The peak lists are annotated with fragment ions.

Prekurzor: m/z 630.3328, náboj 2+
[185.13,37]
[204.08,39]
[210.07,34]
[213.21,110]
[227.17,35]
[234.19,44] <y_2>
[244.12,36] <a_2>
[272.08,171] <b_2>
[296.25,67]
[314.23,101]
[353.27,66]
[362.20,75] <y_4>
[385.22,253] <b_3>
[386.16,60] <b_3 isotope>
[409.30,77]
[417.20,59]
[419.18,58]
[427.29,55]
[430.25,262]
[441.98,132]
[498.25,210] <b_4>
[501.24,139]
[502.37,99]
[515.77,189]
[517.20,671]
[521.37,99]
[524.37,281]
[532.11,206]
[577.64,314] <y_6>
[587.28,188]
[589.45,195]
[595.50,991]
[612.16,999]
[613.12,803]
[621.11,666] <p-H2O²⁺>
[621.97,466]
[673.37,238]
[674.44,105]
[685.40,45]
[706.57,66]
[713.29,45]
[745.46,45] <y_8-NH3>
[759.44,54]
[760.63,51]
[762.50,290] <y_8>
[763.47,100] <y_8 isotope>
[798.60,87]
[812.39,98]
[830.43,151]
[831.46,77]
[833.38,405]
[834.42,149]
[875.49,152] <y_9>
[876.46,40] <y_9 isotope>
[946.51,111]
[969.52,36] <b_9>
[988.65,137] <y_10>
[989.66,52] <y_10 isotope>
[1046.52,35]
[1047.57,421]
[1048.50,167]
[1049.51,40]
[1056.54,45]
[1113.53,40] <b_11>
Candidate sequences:
1. (cam)-VDLLQGSQAGSK | speculative
2. VD(cam)LLQGSQAGSK | speculative
The doubt is over which residue is modified.

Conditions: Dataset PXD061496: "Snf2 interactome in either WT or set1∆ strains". Sample origin: Saccharomyces cerevisiae. The sample: material: Snf2-GFP affinity purification; extract: GFP nanobody pull-down, in-gel trypsin digest. enzyme=trypsin. Instrument: Orbitrap Fusion. Expect fragment mass errors of up to 0.5 m/z.